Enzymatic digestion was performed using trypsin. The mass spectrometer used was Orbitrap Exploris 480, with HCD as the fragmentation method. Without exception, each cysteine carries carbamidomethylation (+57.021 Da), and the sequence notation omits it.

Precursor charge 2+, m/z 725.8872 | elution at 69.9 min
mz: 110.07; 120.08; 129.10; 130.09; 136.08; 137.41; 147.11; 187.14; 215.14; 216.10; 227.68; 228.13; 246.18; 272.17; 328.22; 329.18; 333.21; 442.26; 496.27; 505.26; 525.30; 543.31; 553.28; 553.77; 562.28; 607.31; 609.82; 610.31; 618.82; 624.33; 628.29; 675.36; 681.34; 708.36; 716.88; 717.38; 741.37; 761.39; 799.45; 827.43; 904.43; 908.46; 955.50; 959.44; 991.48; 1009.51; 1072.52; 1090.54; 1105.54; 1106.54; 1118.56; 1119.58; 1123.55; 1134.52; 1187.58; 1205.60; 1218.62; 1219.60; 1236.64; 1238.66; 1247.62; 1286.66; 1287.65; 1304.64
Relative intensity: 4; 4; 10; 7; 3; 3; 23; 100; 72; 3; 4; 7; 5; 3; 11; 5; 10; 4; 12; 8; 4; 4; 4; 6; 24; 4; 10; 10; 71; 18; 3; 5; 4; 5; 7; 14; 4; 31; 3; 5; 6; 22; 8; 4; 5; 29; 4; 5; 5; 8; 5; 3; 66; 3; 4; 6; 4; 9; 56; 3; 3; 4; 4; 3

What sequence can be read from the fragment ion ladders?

A precursor at m/z 725.8872 with charge 2+ means a neutral mass of 1449.760 Da.

From a start of water plus a proton (19.018), the y ions read from the C-terminal end:
y1 147.11: +128.09 = K
y2 246.18: +99.07 = V
y3 333.21: +87.03 = S
y4 496.27: +163.06 = Y
y5 624.33: +128.06 = Q
y6 761.39: +137.06 = H
y7 908.46: +147.07 = F
y8 1009.51: +101.05 = T
y9 1123.55: +114.04 = N
y10 1236.64: +113.09 = L/I
Remaining mass between the last y ion and MH+: 214.13 = a gap that could be L/I + T

Take a proton (1.007) as the start and read the b series from the N-terminus:
b2 215.14: +214.13 = a gap that could be L/I + T
b3 328.22: +113.08 = L/I
b4 442.26: +114.04 = N
b5 543.31: +101.05 = T
b7 827.43: +284.12 = a gap that could be F + H
b8 955.50: +128.07 = Q
b9 1118.56: +163.06 = Y
b10 1205.60: +87.04 = S
Interval from the last b ion to the full peptide (MH+ less H2O): 227.16 = a gap that could be A + R, or K + V

Partial sequence: [214.13]LNTFHQYSVK. L is written for L/I.

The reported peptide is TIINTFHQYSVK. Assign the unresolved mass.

214.13 = TI (calculated 214.132)
The peptide's calculated mass is 1449.762 Da.

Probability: 99%
Peaks accounted for: a2 at 187.14, b2 at 215.14, y10++ at 618.82, y9 at 1123.55, y10 at 1236.64, y6 at 761.39, y8 at 1009.51, y9++ at 562.28, y1 at 147.11, y7 at 908.46, y5 at 624.33, p-NH3++ at 717.38, y4 at 496.27, b3 at 328.22, y10-NH3++ at 610.31, y1-H2O at 129.10, y3 at 333.21, y10-H2O++ at 609.82, y10-NH3 at 1219.60, b8 at 955.50, y8++ at 505.26, y9-NH3 at 1106.54, p-H2O++ at 716.88, y1-NH3 at 130.09, int IN at 228.13, b10 at 1205.60, y9-NH3++ at 553.77, b9 at 1118.56, y2 at 246.18, b7 at 827.43, y9-H2O at 1105.54, y11++ at 675.36, int INT at 329.18, y5-NH3 at 607.31, b4 at 442.26, b11-NH3 at 1287.65, Imm-F at 120.08, y10-H2O at 1218.62, b10-H2O at 1187.58, Imm-H at 110.07, b5 at 543.31, y9-H2O++ at 553.28, b11-H2O at 1286.66, b5-H2O at 525.30, Imm-Y at 136.08, b11 at 1304.64, int NT at 216.10, a7 at 799.45